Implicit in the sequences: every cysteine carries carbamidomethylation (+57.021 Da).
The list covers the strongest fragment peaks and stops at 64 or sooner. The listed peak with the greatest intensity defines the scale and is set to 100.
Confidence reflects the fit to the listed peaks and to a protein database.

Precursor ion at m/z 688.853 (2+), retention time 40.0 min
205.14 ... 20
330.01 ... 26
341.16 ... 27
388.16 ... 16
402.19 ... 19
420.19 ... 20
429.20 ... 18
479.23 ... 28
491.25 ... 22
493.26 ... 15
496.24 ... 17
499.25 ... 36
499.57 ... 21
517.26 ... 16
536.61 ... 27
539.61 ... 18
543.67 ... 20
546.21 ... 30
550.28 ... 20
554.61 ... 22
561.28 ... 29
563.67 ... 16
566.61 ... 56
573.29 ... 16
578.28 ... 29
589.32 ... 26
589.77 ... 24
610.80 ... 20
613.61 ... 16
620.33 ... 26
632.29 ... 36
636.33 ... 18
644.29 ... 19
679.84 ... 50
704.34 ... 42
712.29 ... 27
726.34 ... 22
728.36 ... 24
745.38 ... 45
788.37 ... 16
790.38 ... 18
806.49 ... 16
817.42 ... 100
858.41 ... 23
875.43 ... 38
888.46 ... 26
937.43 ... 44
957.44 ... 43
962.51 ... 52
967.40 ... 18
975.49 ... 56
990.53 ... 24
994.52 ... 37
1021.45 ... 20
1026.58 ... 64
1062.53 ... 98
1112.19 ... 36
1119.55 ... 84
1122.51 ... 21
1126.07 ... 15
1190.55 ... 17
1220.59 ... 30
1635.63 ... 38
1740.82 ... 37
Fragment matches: 589.32 (y5) | 704.34 (y6 +D) | 817.42 (y7 +L) | 888.46 (y8 +A) | 975.49 (y9 +S) | 1062.53 (y10 +S) | 1119.55 (y11 +G) | 1220.59 (y12 +T) | 610.80 (y12(2+)) | 402.19 (b5) | 788.37 (b9) | 679.84 (p-H2O(2+))
Call: GVTGSSALDVDEVK
Reliability: firm, 99%
Competing matches: none
Modifications: none
Monoisotopic mass: 1375.6831 Da
Share of listed intensity explained: 29%
Bond coverage: 8 of 13
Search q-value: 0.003
Order not shown by the fragments: G1-V2, V10-K14

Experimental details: Protease: trypsin. The experiment used timsTOF Pro as its mass spectrometer.